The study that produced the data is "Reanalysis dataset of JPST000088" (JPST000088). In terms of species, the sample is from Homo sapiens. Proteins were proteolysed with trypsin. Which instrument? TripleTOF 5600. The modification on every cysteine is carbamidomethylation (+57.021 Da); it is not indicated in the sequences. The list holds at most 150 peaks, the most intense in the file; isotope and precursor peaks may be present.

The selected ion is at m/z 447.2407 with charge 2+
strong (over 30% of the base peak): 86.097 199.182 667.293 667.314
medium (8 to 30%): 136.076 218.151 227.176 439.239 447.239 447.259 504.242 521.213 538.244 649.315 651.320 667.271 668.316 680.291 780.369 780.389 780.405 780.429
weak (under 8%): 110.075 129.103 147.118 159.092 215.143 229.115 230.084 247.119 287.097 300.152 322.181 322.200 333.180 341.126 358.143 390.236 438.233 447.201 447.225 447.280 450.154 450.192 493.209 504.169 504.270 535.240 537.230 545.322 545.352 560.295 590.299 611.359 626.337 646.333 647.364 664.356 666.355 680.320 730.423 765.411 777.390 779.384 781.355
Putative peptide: LLYGNDAK
Match probability: 0.99
Mods: none; Formula: C40H64N10O13; Error: +1.6 ppm; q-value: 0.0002; Stretches of unproven order: G4-N5, A7-K8
Peak identities: 86.097 Imm-L/I, 129.103 y1-H2O, 136.076 Imm-Y, 199.182 a2, 218.151 y2, 227.176 b2, 287.097 int GND, 333.180 y3, 390.236 b3, 438.233 p-H2O++, 447.239 p++, 504.242 y5, 667.314 y6, 668.316 y6 isotope, 780.389 y7